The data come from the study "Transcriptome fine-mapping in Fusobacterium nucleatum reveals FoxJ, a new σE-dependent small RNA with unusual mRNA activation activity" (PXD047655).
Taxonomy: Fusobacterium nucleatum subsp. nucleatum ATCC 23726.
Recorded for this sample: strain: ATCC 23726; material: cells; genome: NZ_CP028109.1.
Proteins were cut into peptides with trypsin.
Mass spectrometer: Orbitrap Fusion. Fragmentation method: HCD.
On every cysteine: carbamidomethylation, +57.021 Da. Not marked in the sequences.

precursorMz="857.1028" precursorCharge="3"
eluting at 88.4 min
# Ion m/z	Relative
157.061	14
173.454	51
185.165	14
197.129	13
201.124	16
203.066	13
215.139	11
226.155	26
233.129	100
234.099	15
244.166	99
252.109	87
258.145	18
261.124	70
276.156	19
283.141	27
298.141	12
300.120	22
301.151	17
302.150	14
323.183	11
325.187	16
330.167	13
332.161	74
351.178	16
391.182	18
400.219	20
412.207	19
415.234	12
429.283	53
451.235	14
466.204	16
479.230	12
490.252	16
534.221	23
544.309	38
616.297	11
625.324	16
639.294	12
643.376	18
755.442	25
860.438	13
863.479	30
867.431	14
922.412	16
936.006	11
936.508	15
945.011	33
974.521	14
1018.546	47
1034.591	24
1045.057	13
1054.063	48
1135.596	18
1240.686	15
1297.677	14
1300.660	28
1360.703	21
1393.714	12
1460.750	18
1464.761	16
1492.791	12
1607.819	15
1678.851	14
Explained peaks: 244.166 = y2 +PK; 429.283 = y4 +GK; 544.309 = y5 +N[+0.9840]; 643.376 = y6 +V; 1240.686 = y12; 755.442 = y14^2 +LR; 863.479 = y16^2 +SE; 945.011 = y17^2 +Y; 1018.546 = y18^2 +F; 1054.063 = y19^2 +A; 1135.596 = y20^2 +Y; 203.066 = b2 +SD; 300.120 = b3 +P; 534.221 = b5 +YA; 226.155 = y2-18; 936.006 = y17-18^2; 1045.057 = y19-18^2; 283.141 = internal QTA-18; 301.151 = internal QTA; 330.167 = internal SEL; 332.161 = internal PYA; 400.219 = internal VN[+0.9840]GK; 479.230 = internal PYAF; 936.508 = y17-18^2 13C
Proposed sequence: SDPYAFYSELRPQTASIVN[+0.9840]GKPK
Chance of being right: 99%
Competing matches: none
Intensity explained: 45%
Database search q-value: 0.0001
Organism: Fusobacterium nucleatum
Residues whose order the peaks leave open: S1-D2, S8-E9, L10-R11, P12-I17, G20-K21, P22-K23